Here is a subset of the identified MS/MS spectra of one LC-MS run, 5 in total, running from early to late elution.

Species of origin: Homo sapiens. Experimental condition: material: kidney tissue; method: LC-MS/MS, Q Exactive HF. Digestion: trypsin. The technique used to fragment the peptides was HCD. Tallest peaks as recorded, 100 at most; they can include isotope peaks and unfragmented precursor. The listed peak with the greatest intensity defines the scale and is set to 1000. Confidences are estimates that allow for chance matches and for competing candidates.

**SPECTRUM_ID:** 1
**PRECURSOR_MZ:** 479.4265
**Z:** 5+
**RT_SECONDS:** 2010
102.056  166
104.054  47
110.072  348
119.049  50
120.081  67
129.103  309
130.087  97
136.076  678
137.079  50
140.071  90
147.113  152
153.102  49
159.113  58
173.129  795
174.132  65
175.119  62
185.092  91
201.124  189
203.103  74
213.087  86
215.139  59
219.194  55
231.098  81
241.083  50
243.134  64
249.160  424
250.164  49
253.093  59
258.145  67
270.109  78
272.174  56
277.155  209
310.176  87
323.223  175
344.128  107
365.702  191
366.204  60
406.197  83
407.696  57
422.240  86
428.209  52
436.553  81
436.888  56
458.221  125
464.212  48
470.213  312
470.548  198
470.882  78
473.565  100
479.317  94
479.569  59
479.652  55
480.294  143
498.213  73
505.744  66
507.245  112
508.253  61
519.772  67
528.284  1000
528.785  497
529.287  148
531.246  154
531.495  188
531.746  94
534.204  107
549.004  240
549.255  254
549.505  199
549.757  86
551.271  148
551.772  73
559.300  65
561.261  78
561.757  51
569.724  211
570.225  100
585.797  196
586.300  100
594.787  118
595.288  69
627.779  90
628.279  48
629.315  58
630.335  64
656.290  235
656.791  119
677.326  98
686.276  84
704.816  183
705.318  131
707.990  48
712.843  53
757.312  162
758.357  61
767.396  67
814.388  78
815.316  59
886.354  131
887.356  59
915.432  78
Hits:
- SLAPDRSDDEHDPLDNTSRPR (0.90)
Cleavages seen: 7 of 20 | Observed mass: 2392.096 Da
Annotation: immonium E = 102.06 | immonium H = 110.07 | a2 = 173.13 | a2 M+1 = 174.13 | y1 = 175.12 | b2 = 201.12 | y2 = 272.17 | y6^2 = 365.70 | y6^2 M+1 = 366.20 | y11^3 = 436.55 | y11^3 M+1 = 436.89 | b9-18^2 = 470.21 | y9-17^2 = 519.77 | y9^2 = 528.28 | y9^2 M+1 = 528.79 | y9^2 M+2 = 529.29 | y10^2 = 585.80 | y10^2 M+1 = 586.30 | int. PDRSDD = 686.28 | b19^3 = 707.99

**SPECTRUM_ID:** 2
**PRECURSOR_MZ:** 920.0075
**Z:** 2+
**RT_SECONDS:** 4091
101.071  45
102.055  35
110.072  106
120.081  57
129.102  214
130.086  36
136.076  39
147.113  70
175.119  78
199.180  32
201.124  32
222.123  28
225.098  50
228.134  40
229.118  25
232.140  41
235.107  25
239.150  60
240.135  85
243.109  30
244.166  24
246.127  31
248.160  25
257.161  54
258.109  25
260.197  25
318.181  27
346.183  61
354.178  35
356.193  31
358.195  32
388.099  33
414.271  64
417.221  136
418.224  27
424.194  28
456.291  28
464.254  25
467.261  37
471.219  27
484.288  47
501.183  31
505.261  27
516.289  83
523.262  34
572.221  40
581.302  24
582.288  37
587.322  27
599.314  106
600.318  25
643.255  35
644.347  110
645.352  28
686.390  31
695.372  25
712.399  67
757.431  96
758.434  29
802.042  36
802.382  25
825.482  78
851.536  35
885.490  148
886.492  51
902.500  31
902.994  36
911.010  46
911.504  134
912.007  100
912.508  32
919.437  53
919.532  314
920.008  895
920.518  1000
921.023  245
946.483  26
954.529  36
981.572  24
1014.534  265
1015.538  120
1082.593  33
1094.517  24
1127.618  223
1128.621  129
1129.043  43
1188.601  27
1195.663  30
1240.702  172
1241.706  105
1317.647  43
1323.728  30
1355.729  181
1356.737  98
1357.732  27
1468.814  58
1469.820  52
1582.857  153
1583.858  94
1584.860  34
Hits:
- KQNLDLLEQLQVANGR (0.99)
Cleavages seen: 14 of 15 | Observed mass: 1838.000 Da
Annotation: immonium Q = 101.07 | immonium E = 102.06 | y1 = 175.12 | int. LD-28 = 201.12 | int. NL = 228.13 | int. LD = 229.12 | y2 = 232.14 | b2-18 = 239.15 | b2-17 = 240.14 | int. QN = 243.11 | b2 = 257.16 | int. EQ = 258.11 | y3 = 346.18 | b3-17 = 354.18 | int. QNL = 356.19 | y4 = 417.22 | y4 M+1 = 418.22 | a4 = 456.29 | b4-17 = 467.26 | int. QNLD = 471.22 | b4 = 484.29 | y5 = 516.29 | b5-18 = 581.30 | b5-17 = 582.29 | b5 = 599.31 | b5 M+1 = 600.32 | y6 = 644.35 | y6 M+1 = 645.35 | b6-17 = 695.37 | b6 = 712.40 | y7 = 757.43 | y7 M+1 = 758.43 | b7 = 825.48 | y8 = 885.49 | y8 M+1 = 886.49 | precursor-18^2 = 911.01 | precursor^2 = 920.01 | precursor^2 M+1 = 920.52 | precursor^2 M+2 = 921.02 | b8 = 954.53 | y9 = 1014.53 | y9 M+1 = 1015.54 | b9 = 1082.59 | y10 = 1127.62 | y10 M+1 = 1128.62 | b10 = 1195.66 | y11 = 1240.70 | y11 M+1 = 1241.71 | b11 = 1323.73 | y12 = 1355.73 | y12 M+1 = 1356.74 | y12 M+2 = 1357.73 | y13 = 1468.81 | y13 M+1 = 1469.82 | y14 = 1582.86 | y14 M+1 = 1583.86 | y14 M+2 = 1584.86

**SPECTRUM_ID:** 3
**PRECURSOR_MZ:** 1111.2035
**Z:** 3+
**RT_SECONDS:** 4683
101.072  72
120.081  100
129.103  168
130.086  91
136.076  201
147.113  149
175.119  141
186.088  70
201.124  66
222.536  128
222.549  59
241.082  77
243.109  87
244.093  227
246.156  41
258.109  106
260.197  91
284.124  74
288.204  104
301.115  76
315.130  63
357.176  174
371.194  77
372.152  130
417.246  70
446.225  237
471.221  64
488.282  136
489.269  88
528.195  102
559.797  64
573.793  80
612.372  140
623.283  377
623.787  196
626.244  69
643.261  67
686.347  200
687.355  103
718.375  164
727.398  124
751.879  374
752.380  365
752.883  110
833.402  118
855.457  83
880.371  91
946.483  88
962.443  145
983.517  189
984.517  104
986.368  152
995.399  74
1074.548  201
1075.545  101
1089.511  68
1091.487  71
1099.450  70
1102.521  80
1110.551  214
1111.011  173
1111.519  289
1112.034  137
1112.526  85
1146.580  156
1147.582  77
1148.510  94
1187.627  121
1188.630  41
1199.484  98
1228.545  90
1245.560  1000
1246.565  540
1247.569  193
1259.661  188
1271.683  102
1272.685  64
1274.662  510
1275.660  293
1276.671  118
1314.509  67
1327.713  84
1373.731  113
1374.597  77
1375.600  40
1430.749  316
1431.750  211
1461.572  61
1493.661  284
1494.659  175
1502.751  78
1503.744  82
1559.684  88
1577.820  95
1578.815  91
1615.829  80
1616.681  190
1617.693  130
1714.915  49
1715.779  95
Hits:
- AALDKIDQQYLNEIVGGQEPGEEDTQNDLK at M+1 (0.90)
Cleavages seen: 21 of 29 | Observed mass: 3330.589 Da (M+1 peak)
Annotation: immonium Q = 101.07 | y1-18 = 129.10 | y1-17 = 130.09 | immonium Y = 136.08 | y1 = 147.11 | int. GQ = 186.09 | int. QN = 243.11 | int. DQ = 244.09 | int. QE = 258.11 | y2 = 260.20 | int. EPG = 284.12 | int. GQE = 315.13 | int. IDQ = 357.18 | b4 = 371.19 | int. DQQ = 372.15 | int. QNDL = 471.22 | y4 = 489.27 | int. PGEED = 528.20 | b10^2 = 573.79 | b6 = 612.37 | y11^2 = 623.28 | y11^2 M+1 = 623.79 | y6 = 718.38 | b7 = 727.40 | b13^2 = 751.88 | b13^2 M+1 = 752.38 | b13^2 M+2 = 752.88 | y7 = 833.40 | b8 = 855.46 | y8 = 962.44 | b9 = 983.52 | b9 M+1 = 984.52 | y9 = 1091.49 | b10 = 1146.58 | b10 M+1 = 1147.58 | y10 = 1148.51 | y11-17 = 1228.55 | y11 = 1245.56 | y11 M+1 = 1246.57 | y11 M+2 = 1247.57 | b11 = 1259.66 | y12 = 1374.60 | y12 M+1 = 1375.60 | b13 = 1502.75 | b13 M+1 = 1503.74 | y14 = 1559.68 | b14 = 1615.83 | b15 = 1714.92 | y16 = 1715.78

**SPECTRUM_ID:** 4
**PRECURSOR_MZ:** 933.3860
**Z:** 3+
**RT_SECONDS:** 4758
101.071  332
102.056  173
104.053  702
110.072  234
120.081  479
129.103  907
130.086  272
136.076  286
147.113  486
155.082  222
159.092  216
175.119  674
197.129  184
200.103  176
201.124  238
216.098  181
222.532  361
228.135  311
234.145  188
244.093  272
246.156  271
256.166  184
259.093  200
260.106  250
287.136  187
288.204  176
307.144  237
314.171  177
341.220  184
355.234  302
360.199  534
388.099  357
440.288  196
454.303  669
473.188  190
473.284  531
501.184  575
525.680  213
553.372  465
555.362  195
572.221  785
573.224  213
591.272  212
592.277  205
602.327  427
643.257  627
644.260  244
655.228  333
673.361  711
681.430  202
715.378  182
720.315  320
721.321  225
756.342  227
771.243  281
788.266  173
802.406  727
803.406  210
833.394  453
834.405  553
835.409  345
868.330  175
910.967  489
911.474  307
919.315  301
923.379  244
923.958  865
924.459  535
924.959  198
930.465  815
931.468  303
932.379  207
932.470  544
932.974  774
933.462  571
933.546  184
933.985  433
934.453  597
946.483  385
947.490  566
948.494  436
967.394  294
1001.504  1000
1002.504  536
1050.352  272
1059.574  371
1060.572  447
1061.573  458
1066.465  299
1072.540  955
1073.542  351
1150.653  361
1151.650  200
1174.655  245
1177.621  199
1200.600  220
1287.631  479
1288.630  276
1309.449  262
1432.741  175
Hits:
- QDDADQDMMMAGMASQAAQEAEINAR (0.99)
Cleavages seen: 17 of 25 | Observed mass: 2797.136 Da
Annotation: a1 = 101.07 | immonium E = 102.06 | immonium M = 104.05 | y1 = 175.12 | a2 = 216.10 | b2 = 244.09 | y2 = 246.16 | int. MAG = 260.11 | int. ASQ = 287.14 | int. AEI = 314.17 | y3 = 360.20 | y4 = 473.28 | y5 = 602.33 | b6-18 = 655.23 | y6 = 673.36 | b7-17 = 771.24 | b7 = 788.27 | y7 = 802.41 | y7 M+1 = 803.41 | b8 = 919.32 | y8 = 930.47 | y8 M+1 = 931.47 | y9 = 1001.50 | y9 M+1 = 1002.50 | b9 = 1050.35 | y10 = 1072.54 | y10 M+1 = 1073.54 | y11 = 1200.60 | y12 = 1287.63 | y12 M+1 = 1288.63 | b12 = 1309.45

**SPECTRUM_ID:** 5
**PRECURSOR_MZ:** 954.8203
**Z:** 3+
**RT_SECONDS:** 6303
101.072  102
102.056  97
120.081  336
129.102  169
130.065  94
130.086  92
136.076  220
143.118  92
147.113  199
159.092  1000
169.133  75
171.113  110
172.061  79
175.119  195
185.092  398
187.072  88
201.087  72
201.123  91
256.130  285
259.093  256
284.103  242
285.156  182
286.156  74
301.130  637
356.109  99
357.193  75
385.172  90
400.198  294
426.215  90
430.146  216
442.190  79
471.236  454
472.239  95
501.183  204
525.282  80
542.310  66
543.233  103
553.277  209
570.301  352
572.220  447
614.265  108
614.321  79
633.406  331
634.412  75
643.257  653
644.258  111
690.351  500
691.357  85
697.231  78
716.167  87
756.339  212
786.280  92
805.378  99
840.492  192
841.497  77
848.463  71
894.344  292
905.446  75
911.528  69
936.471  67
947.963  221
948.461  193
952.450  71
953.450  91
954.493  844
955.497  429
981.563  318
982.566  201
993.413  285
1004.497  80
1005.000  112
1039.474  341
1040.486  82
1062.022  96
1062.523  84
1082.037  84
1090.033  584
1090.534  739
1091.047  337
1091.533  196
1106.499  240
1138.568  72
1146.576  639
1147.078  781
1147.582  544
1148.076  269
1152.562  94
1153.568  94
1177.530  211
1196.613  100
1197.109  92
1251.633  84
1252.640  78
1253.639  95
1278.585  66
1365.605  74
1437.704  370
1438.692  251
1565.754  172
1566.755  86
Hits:
- AVWNVLGNLSEIQGEVLSFDGNRTDK at M+1 (0.90)
Cleavages seen: 16 of 25 | Observed mass: 2861.439 Da (M+1 peak)
Annotation: immonium Q = 101.07 | immonium E = 102.06 | immonium F = 120.08 | y1-18 = 129.10 | y1-17 = 130.09 | a2 = 143.12 | y1 = 147.11 | immonium W = 159.09 | b2 = 171.11 | int. LGN = 285.16 | b3 = 357.19 | int. VWN = 400.20 | b4 = 471.24 | b4 M+1 = 472.24 | a5 = 542.31 | b5-17 = 553.28 | b5 = 570.30 | y6 = 690.35 | y6 M+1 = 691.36 | y7 = 805.38 | y17^2 = 947.96 | y17^2 M+1 = 948.46 | y8 = 952.45 | y8 M+1 = 953.45 | y18^2 = 1004.50 | y18^2 M+1 = 1005.00 | y9 = 1039.47 | y9 M+1 = 1040.49 | y20^2 = 1090.03 | y20^2 M+1 = 1090.53 | y21^2 = 1146.58 | y21^2 M+1 = 1147.08 | y21^2 M+2 = 1147.58 | y21^2 M+3 = 1148.08 | y10 = 1152.56 | y10 M+1 = 1153.57 | y11 = 1251.63 | y11 M+1 = 1252.64 | y11 M+2 = 1253.64 | y13 = 1437.70 | y14 = 1565.75 | y14 M+1 = 1566.76